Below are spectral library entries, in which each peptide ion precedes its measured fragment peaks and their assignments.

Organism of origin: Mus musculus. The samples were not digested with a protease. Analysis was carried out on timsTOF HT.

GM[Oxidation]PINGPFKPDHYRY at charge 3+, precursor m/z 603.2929
(373.14 : 4),
(389.19 : 6),
(416.16 : 3) <internal DHY>,
(416.19 : 4) <internal NGPF>,
(464.24 : 4),
(469.05 : 4),
(489.75 : 3) <y(7)^2>,
(491.22 : 4),
(498.22 : 4),
(531.51 : 3),
(534.54 : 3),
(535.27 : 3),
(535.28 : 13) <y(13)^3>,
(535.60 : 13),
(537.59 : 4),
(538.79 : 4),
(550.33 : 4),
(555.51 : 4),
(558.65 : 3),
(558.82 : 5),
(558.98 : 12),
(559.11 : 4),
(559.33 : 5),
(559.65 : 6),
(559.78 : 5),
(560.31 : 3),
(562.98 : 3),
(563.28 : 4) <y(8)^2>,
(571.65 : 5),
(572.37 : 3),
(576.63 : 3),
(579.15 : 3),
(579.62 : 3),
(581.96 : 4),
(582.29 : 11),
(582.31 : 3),
(584.28 : 3) <y(14)^3>,
(587.89 : 4),
(589.28 : 3),
(594.14 : 3),
(595.30 : 4),
(596.99 : 4),
(597.66 : 3),
(600.28 : 5),
(612.80 : 7),
(621.29 : 5),
(638.30 : 4),
(638.31 : 10) <y(4)>,
(640.31 : 4),
(640.32 : 11) <y(10)^2>,
(640.37 : 4),
(658.87 : 5),
(658.89 : 4),
(672.34 : 3),
(678.68 : 5),
(685.39 : 3),
(687.34 : 3),
(688.83 : 7) <y(11)-NH3^2>,
(691.86 : 3),
(691.88 : 4),
(697.33 : 29) <y(11)^2>,
(697.37 : 3),
(698.35 : 8),
(700.75 : 3),
(700.88 : 5),
(702.84 : 3),
(704.01 : 3),
(704.10 : 5),
(704.16 : 4),
(709.40 : 16),
(718.05 : 5),
(718.06 : 4),
(718.37 : 5),
(718.39 : 13),
(720.87 : 5),
(727.39 : 3),
(729.50 : 4),
(731.37 : 3),
(737.91 : 3),
(745.86 : 3),
(746.40 : 4),
(751.04 : 4),
(753.88 : 8) <y(12)^2>,
(754.38 : 13) <y(12)^2 isotope>,
(756.07 : 4),
(758.93 : 4),
(764.91 : 4),
(764.93 : 5),
(773.42 : 4),
(773.92 : 31),
(784.90 : 4),
(786.95 : 3),
(793.89 : 8) <y(13)-NH3^2>,
(794.37 : 5),
(802.41 : 76) <y(13)^2>,
(802.91 : 100) <y(13)^2 isotope>,
(837.97 : 5),
(850.39 : 24) <y(6)>,
(966.50 : 3),
(967.50 : 4)
Chance of being right: 99%

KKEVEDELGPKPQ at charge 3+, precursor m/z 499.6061
(158.29 : 4),
(210.68 : 4),
(243.18 : 25),
(243.33 : 9),
(244.13 : 27) <y(2)>,
(244.13 : 16),
(245.08 : 17),
(263.66 : 51) <y(5)^2>,
(289.05 : 6),
(310.77 : 4),
(327.20 : 20),
(341.06 : 7),
(348.61 : 9),
(372.22 : 15) <y(3)>,
(378.04 : 25),
(387.05 : 16),
(403.08 : 29),
(415.72 : 8),
(421.20 : 28) <b(7)-NH3^2>,
(441.16 : 18),
(460.09 : 10),
(461.93 : 29),
(466.15 : 24),
(469.27 : 20),
(469.28 : 8) <y(4)>,
(469.29 : 26),
(472.09 : 6),
(478.78 : 42),
(485.31 : 11) <b(4)>,
(485.93 : 43),
(497.66 : 7),
(505.17 : 12),
(510.10 : 15),
(519.96 : 28),
(525.20 : 18),
(526.28 : 17),
(526.29 : 17),
(526.30 : 91) <y(5)>,
(528.30 : 12),
(536.61 : 26),
(539.92 : 26),
(546.81 : 29),
(549.32 : 12),
(557.27 : 33),
(559.36 : 17),
(563.30 : 19) <b(10)^2>,
(565.23 : 26),
(569.33 : 8),
(576.80 : 27),
(586.44 : 5),
(589.32 : 21),
(594.33 : 21),
(597.45 : 9),
(599.17 : 5),
(604.35 : 15),
(613.25 : 15),
(614.35 : 64) <b(5)>,
(621.33 : 14),
(627.84 : 15),
(629.85 : 11),
(633.35 : 18),
(635.12 : 23),
(639.38 : 29) <y(6)>,
(639.39 : 12),
(639.40 : 15),
(640.35 : 6),
(643.12 : 13),
(651.32 : 25),
(658.35 : 14),
(678.15 : 20),
(683.36 : 9),
(684.85 : 28) <y(12)^2>,
(686.32 : 34),
(698.55 : 5),
(714.36 : 18),
(729.37 : 36),
(729.38 : 18) <b(6)>,
(735.32 : 21),
(742.35 : 12),
(742.36 : 19),
(750.42 : 13) <y(7)-H2O>,
(758.41 : 9),
(801.98 : 20),
(840.40 : 10) <b(7)-H2O>,
(841.40 : 23) <b(7)-NH3>,
(841.95 : 6),
(843.45 : 9),
(854.97 : 18),
(858.41 : 100) <b(7)>,
(859.44 : 10),
(861.43 : 14),
(883.45 : 12) <y(8)>,
(899.48 : 13),
(911.44 : 9),
(943.52 : 15),
(971.52 : 13) <b(8)>,
(971.54 : 24),
(1482.04 : 4),
(1683.03 : 5),
(1696.94 : 5)
Chance of being right: 99%